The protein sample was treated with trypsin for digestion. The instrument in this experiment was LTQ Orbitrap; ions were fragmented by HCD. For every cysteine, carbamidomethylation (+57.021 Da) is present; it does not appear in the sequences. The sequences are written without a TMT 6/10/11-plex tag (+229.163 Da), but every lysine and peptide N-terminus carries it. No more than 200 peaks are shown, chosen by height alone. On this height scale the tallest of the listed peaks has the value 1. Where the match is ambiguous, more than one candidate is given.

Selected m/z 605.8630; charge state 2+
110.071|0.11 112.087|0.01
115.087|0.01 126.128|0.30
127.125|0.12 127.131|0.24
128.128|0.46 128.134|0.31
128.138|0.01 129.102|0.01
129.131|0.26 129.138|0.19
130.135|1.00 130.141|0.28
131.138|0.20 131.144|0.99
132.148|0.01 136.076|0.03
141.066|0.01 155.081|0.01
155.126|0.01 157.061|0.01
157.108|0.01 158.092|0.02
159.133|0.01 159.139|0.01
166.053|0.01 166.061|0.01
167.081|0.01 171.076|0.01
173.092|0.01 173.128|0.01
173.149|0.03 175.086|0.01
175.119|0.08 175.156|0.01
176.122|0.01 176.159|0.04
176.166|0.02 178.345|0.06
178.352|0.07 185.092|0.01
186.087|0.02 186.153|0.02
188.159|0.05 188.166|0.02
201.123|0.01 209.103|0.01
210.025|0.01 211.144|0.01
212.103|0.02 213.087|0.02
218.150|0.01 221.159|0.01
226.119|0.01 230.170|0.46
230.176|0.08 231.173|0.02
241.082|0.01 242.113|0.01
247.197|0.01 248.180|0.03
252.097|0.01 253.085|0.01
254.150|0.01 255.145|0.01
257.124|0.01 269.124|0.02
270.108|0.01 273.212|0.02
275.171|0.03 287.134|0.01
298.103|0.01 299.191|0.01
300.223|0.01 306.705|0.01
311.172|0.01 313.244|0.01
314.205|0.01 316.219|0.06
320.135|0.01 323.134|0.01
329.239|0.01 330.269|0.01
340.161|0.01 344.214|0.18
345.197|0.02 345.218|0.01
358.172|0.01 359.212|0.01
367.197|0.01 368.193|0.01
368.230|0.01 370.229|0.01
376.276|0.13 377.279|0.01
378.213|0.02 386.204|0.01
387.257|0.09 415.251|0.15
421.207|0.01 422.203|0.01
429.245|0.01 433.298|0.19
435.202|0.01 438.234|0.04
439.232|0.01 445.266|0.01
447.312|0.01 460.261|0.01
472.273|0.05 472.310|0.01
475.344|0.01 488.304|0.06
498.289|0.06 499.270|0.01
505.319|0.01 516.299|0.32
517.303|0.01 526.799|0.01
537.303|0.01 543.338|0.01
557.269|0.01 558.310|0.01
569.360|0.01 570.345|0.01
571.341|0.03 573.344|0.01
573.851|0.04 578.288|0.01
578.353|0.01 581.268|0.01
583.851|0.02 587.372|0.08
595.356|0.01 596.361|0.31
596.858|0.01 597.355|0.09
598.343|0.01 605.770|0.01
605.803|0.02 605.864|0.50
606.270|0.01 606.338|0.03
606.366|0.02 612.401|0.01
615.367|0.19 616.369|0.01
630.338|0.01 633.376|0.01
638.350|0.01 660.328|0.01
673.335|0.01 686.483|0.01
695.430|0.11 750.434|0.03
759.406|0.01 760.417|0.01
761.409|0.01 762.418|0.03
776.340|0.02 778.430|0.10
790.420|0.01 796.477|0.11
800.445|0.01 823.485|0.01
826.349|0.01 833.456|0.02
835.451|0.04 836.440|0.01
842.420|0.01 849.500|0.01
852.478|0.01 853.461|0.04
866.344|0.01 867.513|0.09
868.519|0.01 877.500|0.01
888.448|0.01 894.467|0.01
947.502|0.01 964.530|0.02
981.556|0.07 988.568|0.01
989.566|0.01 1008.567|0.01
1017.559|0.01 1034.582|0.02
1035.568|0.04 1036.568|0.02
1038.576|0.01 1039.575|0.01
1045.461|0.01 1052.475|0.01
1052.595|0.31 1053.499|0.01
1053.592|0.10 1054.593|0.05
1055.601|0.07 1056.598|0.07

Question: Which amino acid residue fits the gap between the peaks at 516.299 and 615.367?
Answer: Gap of 99.068 observed, consistent with residue mass 99.068 for valine (V).

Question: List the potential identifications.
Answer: NATVYGK, probability 99%

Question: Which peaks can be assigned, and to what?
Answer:
126.128 → tag reporter
127.125 → tag reporter
127.131 → tag reporter
128.128 → tag reporter
128.134 → tag reporter
128.138 → tag reporter
129.131 → tag reporter
129.138 → tag reporter
130.135 → tag reporter
130.141 → tag reporter
131.138 → tag reporter
131.144 → tag reporter
132.148 → tag reporter iso1
136.076 → immonium Y
155.081 → int(AT-18)
173.092 → int(AT)
173.128 → int(TV-28)
201.123 → int(TV)
230.170 → cleaved tag
231.173 → cleaved tag iso1
316.219 → a1
344.214 → b1
345.218 → b1 iso1
376.276 → y1
377.279 → y1 iso1
387.257 → a2
415.251 → b2
421.207 → int(TVYG)
433.298 → y2
488.304 → a3
498.289 → b3-18
499.270 → b3-17
516.299 → b3
517.303 → b3 iso1
578.353 → y3-18
587.372 → a4
596.361 → y3
597.355 → p-17^2
598.343 → b4-17
605.864 → p^2
606.366 → p^2 iso1
615.367 → b4
616.369 → b4 iso1
695.430 → y4
750.434 → a5
760.417 → b5-18
761.409 → b5-17
778.430 → b5
796.477 → y5
835.451 → b6
849.500 → y6-18
867.513 → y6
868.519 → y6 iso1

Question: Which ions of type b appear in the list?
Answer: b1, b2, b3, b4, b5 and b6.

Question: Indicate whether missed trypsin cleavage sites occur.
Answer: Missed sites: 0.